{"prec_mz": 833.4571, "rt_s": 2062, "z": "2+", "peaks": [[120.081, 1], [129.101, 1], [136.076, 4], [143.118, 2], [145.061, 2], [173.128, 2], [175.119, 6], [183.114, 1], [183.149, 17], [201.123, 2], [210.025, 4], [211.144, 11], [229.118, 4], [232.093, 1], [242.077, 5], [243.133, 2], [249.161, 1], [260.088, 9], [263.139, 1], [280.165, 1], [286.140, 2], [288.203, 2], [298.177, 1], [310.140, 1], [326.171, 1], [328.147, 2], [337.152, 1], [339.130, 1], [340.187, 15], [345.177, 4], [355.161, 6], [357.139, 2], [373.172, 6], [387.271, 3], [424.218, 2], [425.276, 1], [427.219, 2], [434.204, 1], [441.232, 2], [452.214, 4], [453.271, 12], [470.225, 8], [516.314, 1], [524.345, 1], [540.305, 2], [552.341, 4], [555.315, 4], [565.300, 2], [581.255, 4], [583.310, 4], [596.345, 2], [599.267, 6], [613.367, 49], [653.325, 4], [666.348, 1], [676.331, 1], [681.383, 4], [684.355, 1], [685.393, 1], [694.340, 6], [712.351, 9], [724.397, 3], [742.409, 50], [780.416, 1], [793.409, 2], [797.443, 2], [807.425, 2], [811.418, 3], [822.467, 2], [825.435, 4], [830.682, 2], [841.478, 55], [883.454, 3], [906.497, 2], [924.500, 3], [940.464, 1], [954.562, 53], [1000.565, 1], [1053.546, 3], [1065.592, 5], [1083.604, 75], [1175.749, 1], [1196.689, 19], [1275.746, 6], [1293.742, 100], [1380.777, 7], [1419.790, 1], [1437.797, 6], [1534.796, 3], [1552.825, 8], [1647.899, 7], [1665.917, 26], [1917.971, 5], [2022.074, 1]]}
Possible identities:
#1 IN[+0.9840]GSPIELVEPEVLR (99%)
Modifications: deamidation on N2
Chemical formula: C74H124N18O25
Bond coverage: 14 of 14
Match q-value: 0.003
Source protein: Ribosomal protein S9, putative (ACA1_268880, L8H2M8)
Organism: Acanthamoeba castellanii
Order not fixed by the main ion series: none
Peak identities:
  145.061 internal GS
  175.119 y1
  183.149 internal PI-CO
  201.123 a2
  211.144 internal PI
  229.118 b2
  242.077 internal N[+0.9840]GS-H2O
  243.133 internal IE
  260.088 internal N[+0.9840]GS
  280.165 internal SPI-H2O
  286.140 b3
  288.203 y2
  298.177 internal SPI
  326.171 internal VEP
  340.187 internal PIE
  345.177 a4
  355.161 b4-H2O
  357.139 internal N[+0.9840]GSP
  373.172 b4
  387.271 y3
  427.219 internal SPIE
  452.214 b5-H2O
  453.271 internal PIEL
  470.225 b5
  516.314 y4
  552.341 internal PIELV
  555.315 a6
  565.300 b6-H2O
  583.310 b6
  596.345 y5-NH3
  613.367 y5
  681.383 internal PIELVE
  684.355 a7
  694.340 b7-H2O
  712.351 b7
  724.397 y6-H2O
  742.409 y6
  797.443 a8
  807.425 b8-H2O
  825.435 b8
  841.478 y7
  906.497 b9-H2O
  924.500 b9
  954.562 y8
  1053.546 b10
  1065.592 y9-H2O
  1083.604 y9
  1196.689 y10
  1293.742 y11
  1380.777 y12
  1419.790 y13-H2O
  1437.797 y13
  1552.825 y14
  1665.917 precursor

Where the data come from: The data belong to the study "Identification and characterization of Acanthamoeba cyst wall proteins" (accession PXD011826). This sample is of Acanthamoeba castellanii str. Neff origin. Recorded for this sample: strain: Neff; material: purified mature cyst walls. For digestion, trypsin was used.